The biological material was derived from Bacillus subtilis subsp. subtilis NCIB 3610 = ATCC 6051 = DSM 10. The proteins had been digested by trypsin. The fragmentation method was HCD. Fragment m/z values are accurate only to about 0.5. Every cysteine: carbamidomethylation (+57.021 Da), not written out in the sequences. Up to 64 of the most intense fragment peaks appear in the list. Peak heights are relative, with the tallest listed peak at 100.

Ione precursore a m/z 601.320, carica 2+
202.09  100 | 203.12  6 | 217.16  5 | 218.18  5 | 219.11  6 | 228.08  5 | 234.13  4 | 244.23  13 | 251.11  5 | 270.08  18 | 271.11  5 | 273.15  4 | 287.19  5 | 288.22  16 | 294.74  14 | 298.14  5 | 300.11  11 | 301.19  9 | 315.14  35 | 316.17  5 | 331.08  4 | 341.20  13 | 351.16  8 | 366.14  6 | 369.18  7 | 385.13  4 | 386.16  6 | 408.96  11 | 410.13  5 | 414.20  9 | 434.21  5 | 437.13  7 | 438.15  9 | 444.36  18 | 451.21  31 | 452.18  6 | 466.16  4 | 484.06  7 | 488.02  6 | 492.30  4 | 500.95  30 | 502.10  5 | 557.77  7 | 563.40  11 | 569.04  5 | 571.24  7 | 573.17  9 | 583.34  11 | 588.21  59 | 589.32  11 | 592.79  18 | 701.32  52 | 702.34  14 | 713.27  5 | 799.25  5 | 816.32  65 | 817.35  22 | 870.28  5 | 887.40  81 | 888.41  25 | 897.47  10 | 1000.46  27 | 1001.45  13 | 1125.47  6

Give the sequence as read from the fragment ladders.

The precursor sits at m/z 601.320 with charge 2+, so the neutral mass is 1200.625 Da.

Stepping through the y ions from the C-terminus, beginning from water plus a proton (19.018):
y2 288.22: +269.20 = perhaps L/I + R (order unknown)
y3 451.21: +162.99 = Y
y4 588.21: +137.00 = H
y5 701.32: +113.11 = L/I
y6 816.32: +115.00 = D
y7 887.40: +71.08 = A
y8 1000.46: +113.06 = L/I
Gap between the last y ion and the whole peptide (MH+): 201.17 = perhaps N + S (order unknown)

The b ladder begins at 1.007 (a proton) and is read from the N-terminus:
b2 202.09: +201.08 = perhaps N + S (order unknown)
b3 315.14: +113.05 = L/I
b4 386.16: +71.02 = A

The steps fix [gap 201.08]LADLHY[gap 269.20], where a mass stands for residues that they leave open. L stands for leucine or isoleucine, which have the same mass.

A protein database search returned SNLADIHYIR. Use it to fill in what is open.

SN weighs 201.075, for the gap of 201.08.
IR weighs 269.185, for the gap of 269.20.
Total: 1200.625 Da calculated, 1200.625 Da from the precursor.

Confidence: very strong, 99%
Fragment ions:
  202.09 b2
  270.08 y2-H2O
  287.19 a3
  288.22 y2
  298.14 b3-NH3
  315.14 b3
  351.16 y5(2+)
  369.18 b4-NH3
  386.16 b4
  408.96 y6(2+)
  434.21 y3-NH3
  444.36 y7(2+)
  451.21 y3
  452.18 y3+i
  484.06 b5-NH3
  500.95 y8(2+)
  557.77 y9(2+)
  571.24 y4-NH3
  588.21 y4
  589.32 y4+i
  701.32 y5
  702.34 y5+i
  799.25 y6-NH3
  816.32 y6
  817.35 y6+i
  870.28 y7-NH3
  887.40 y7
  888.41 y7+i
  1000.46 y8
  1001.45 y8+i